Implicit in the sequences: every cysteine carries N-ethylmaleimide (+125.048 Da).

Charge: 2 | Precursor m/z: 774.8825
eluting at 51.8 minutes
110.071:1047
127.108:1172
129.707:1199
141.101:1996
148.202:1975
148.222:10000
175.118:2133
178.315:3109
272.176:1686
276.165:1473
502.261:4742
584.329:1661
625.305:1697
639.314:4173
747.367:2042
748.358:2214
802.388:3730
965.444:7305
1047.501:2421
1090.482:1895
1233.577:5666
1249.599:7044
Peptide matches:
- LWGNIYYHPETR: 99%
Molecular formula: C73H101N19O19
Calculated mass: 1547.7521 Da
Precursor error: -1.1 ppm
Bonds covered: 7 of 11
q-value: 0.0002
Order not fixed by the main ion series: L1-W2, G3-I5, P9-E10
Peaks accounted for:
110.071,Imm-H
175.118,y1
272.176,a2
276.165,y2
502.261,y4
584.329,b5
625.305,y10++
639.314,y5
802.388,y6
965.444,y7
1047.501,b8
1249.599,y10

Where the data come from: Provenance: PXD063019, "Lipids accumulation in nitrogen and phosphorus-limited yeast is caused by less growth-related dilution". The study covers Yarrowia lipolytica and Rhodotorula toruloides. The study tests whether lipid accumulation in nitrogen- or phosphorus-limited oleaginous yeasts comes from higher lipid biosynthetic flux or from less dilution by growth, using 13C-glucose tracing and quantitative proteomics in Rhodotorula toruloides and Yarrowia lipolytica. These runs are label-free, absolute-quantification proteomics of R. toruloides lysate spiked with the UPS2 standard and fractionated by reverse-phase HPLC. Conditions of this sample: strain: IFO0880; material: cells; method: label-free data-dependent acquisition, Orbitrap Fusion Lumos. The digestion used trypsin. Fragmentation method: HCD.